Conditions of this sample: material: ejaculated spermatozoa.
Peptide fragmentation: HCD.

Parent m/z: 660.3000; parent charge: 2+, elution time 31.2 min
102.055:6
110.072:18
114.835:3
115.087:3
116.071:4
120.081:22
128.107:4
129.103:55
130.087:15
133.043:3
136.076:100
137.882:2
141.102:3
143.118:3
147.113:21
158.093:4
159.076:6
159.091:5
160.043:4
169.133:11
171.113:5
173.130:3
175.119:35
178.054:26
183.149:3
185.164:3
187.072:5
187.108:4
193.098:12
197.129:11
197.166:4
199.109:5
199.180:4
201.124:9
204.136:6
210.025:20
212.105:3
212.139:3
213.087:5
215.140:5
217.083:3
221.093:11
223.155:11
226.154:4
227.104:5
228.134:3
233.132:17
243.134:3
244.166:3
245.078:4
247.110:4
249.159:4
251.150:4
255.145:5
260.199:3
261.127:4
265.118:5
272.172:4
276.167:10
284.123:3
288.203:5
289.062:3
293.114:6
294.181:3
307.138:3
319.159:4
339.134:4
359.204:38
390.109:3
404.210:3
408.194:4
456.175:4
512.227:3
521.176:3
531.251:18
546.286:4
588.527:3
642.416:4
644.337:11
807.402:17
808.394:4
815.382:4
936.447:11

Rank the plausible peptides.
YGYEYLGN[Deamidated]SPR - 99%

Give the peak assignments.
175.119 y_1 | 272.172 y_2 | 359.204 y_3 | 531.251 y_5 | 644.337 y_6 | 807.402 y_7 | 936.447 y_8 | 221.093 b_2 | 158.093 y_1-NH3 | 255.145 y_2-NH3 | 193.098 a_2 | 456.175 internal-YEY | 102.055 imm(E) | 136.076 imm(Y)

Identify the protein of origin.
Dynein axonemal heavy chain 3 (DNAH3, Q8TD57), residues 1391 to 1401; it is shared, with other genes numbering 1.

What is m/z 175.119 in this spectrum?
m/z: 175.119 | Ion: y_1 | Description: the last residue (R), charge 1+

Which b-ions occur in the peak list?
b2.

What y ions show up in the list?
y1, y2, y3, y5, y6, y7 and y8.